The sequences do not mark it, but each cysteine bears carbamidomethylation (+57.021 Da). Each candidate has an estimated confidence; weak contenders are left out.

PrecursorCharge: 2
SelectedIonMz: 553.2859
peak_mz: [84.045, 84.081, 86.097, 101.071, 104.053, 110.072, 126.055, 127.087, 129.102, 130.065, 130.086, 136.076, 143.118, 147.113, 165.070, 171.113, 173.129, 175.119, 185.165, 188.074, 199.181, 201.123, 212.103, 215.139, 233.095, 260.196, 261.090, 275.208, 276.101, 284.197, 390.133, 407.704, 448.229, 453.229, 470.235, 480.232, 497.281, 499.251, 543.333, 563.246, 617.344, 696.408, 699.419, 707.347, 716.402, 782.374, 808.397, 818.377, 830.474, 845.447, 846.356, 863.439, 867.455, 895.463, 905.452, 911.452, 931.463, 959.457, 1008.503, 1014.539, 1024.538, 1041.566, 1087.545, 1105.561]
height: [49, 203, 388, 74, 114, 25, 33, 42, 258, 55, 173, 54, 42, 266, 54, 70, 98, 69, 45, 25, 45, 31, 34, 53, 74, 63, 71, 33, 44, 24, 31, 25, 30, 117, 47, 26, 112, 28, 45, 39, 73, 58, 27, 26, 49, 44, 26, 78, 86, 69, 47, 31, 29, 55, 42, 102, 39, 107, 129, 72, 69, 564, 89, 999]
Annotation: 84.045: imm(Q-NH3), 84.081: imm(K-NH3), 86.097: imm(L/I), 101.071: imm(Q), 104.053: imm(M), 129.102: y1-H2O, 130.086: y1-NH3, 147.113: y1, 212.103: b2-CH4SO, 260.196: y2, 276.101: b2, 480.232: b7++, 543.333: y4, 563.246: b4, 699.419: y5, 782.374: b6-CH4SO, 830.474: y6, 895.463: b7-CH4SO, 931.463: a7, 959.457: b7, 1105.561: precursor
Top hit: M[Oxidation]QMRPWLK
Confidence in the match: very strong
Molecular formula: C49H80N14O11S2
From protein: Vitellogenin (NEMVEDRAFT_v1g205229, A7S177)
Taxon: Nematostella vectensis
Stretches of unproven order: M1-Q2, P5-W6

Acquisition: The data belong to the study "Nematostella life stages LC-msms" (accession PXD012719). This sample is of Nematostella vectensis origin. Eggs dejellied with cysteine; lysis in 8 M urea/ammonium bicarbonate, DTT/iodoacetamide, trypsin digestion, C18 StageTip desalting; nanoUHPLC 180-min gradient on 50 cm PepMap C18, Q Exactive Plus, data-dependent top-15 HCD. The protease used was trypsin. Fragments with a clear isotope pattern were recalculated as singly charged ions.